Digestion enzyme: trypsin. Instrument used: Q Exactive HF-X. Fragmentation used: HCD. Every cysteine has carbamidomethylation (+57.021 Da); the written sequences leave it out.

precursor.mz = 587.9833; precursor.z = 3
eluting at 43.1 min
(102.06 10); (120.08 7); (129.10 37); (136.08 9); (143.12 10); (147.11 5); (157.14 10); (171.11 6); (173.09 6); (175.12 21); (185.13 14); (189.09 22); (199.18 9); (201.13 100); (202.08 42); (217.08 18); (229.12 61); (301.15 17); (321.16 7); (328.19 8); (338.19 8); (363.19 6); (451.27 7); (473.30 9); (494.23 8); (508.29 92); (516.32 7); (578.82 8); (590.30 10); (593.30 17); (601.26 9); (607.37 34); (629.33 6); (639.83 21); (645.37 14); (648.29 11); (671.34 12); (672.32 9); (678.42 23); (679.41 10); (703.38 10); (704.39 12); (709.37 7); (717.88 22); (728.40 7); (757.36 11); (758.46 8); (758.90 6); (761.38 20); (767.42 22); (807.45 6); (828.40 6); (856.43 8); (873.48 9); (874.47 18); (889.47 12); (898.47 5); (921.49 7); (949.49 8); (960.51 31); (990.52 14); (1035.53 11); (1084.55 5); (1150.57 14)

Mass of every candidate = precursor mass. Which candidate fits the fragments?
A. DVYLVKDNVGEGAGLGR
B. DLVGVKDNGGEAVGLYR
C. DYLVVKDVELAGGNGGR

Best fit: B
Matched b and y ions per candidate: 1 for A, 15 for B and 1 for C.

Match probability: 99%
Marked peaks: y_1 175.12, y_2 338.19, y_3 451.27, y_4 508.29, y_5 607.37, y_7 807.45, y_9 921.49, y_10 1035.53, y_11 1150.57, y_12²⁺ 639.83, y_14²⁺ 717.88, y_15²⁺ 767.42, b_2 229.12, b_3 328.19, b_9 898.47, b_11 1084.55, y_2-NH3 321.16, y_14-NH3²⁺ 709.37, y_15-NH3²⁺ 758.90, a_2 201.13, AV-CO internal 143.12, AV internal 171.11, immonium E 102.06, immonium Y 136.08